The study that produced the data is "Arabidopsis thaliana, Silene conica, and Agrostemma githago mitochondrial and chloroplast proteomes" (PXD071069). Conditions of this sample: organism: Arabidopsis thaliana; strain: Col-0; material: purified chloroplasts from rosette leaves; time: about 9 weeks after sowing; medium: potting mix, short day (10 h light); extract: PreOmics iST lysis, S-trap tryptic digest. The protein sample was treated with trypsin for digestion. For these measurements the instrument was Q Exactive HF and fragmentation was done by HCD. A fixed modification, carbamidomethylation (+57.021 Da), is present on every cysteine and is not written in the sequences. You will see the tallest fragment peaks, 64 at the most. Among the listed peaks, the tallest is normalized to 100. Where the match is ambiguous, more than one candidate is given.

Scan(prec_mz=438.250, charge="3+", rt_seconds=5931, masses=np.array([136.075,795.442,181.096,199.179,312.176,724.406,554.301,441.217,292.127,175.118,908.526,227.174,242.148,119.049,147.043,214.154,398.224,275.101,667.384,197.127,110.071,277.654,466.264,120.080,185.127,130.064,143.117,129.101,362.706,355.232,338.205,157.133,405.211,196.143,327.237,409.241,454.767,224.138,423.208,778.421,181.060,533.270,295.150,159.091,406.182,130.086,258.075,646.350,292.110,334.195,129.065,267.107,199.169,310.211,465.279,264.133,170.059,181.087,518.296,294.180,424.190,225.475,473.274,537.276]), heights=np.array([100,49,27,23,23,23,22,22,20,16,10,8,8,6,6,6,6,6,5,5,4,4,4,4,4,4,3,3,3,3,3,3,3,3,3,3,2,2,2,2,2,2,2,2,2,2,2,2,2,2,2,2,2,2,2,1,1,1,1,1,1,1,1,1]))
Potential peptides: {"YQIIAGLIEHR": "very high"}
Modified residues: none
Measured neutral mass: 1311.728 Da
Matched peaks:
ion	m/z
immonium H	110.07
int(AG)	129.07
immonium Y	136.08
int(IA-CO)	157.13
y1	175.12
int(IA)	185.13
int(II-CO)	199.18
int(QI-CO)	214.15
int(II)	227.17
int(QI)	242.15
a2	264.13
int(EH)	267.11
b2-NH3	275.10
y4²⁺	277.65
b2	292.13
y2-NH3	295.15
y2	312.18
y5²⁺	334.20
int(QII)	355.23
y6²⁺	362.71
y7²⁺	398.22
b3	405.21
y3-H2O	423.21
y3-NH3	424.19
y3	441.22
y8²⁺	454.77
b4	518.30
y4-NH3	537.28
y4	554.30
b6	646.35
y5	667.38
y6	724.41
y7-NH3	778.42
y7	795.44
y8	908.53